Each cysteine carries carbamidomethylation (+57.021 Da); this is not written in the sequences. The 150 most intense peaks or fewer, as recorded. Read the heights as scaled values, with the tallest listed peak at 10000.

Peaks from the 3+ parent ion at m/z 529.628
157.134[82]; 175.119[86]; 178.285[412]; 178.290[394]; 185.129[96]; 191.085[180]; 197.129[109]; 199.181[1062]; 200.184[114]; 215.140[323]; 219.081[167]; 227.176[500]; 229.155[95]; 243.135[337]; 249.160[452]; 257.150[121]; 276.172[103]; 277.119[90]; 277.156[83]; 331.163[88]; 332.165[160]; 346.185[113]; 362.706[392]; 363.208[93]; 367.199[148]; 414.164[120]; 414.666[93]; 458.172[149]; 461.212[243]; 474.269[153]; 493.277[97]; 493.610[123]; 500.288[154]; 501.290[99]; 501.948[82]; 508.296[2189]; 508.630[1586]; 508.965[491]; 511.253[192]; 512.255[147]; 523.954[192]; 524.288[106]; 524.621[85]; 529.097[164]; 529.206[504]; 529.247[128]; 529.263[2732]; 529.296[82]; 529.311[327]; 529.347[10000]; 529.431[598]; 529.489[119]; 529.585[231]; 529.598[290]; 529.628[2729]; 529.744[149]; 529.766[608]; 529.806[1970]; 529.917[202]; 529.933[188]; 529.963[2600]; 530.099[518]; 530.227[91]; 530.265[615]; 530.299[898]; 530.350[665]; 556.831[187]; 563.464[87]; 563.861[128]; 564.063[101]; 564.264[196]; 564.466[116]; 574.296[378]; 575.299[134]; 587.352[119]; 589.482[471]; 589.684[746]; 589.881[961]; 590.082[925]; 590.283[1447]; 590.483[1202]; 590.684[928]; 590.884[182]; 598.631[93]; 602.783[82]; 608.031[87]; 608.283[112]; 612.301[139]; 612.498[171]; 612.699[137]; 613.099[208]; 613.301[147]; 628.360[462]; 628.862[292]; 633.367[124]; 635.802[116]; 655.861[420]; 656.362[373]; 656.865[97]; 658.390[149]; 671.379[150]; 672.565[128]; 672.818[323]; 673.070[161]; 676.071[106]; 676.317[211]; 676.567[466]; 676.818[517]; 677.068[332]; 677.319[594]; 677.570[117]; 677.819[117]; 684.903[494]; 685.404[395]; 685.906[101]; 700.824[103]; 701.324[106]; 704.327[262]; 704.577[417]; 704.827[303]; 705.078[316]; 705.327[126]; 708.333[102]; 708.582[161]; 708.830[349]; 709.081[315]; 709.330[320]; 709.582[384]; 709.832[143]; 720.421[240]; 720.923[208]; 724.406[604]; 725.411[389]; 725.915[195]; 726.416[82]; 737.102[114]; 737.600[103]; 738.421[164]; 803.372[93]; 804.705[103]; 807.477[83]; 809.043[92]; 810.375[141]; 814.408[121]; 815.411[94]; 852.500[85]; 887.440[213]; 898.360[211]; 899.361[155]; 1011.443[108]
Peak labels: 191.085 = a2 | 219.081 = b2 | 332.165 = b3 | 362.706 = y6(2+) | 363.208 = y6(2+) iso1 | 367.199 = y3 | 500.288 = y8(2+) | 508.296 = precursor-64(3+) | 508.630 = precursor-64(3+) iso1 | 508.965 = precursor-64(3+) iso2 | 523.954 = precursor-17(3+) | 524.288 = precursor-17(3+) iso1 | 524.621 = precursor-17(3+) iso2 | 529.628 = precursor(3+) | 556.831 = y9(2+) | 628.360 = y10(2+) | 628.862 = y10(2+) iso1 | 671.379 = b6-64 | 684.903 = y11(2+) | 685.404 = y11(2+) iso1 | 685.906 = y11(2+) iso2 | 720.421 = y12(2+) | 720.923 = y12(2+) iso1 | 724.406 = y6 | 725.411 = y6 iso1 | 726.416 = y6 iso2 | 852.500 = y7
Call: M(+15.99)ALE(+14.02)LFKPFIYGK
Assignment confidence: 40%
Close rivals: n/a
Observed mass: 1585.862 Da

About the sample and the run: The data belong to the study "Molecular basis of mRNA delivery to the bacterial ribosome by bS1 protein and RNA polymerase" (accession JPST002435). The sample comes from Escherichia coli. Sample conditions: fraction: peptide SEC fraction 10. Protease used: trypsin. Mass spectrometer: Orbitrap Fusion Lumos. Fragmentation method: HCD.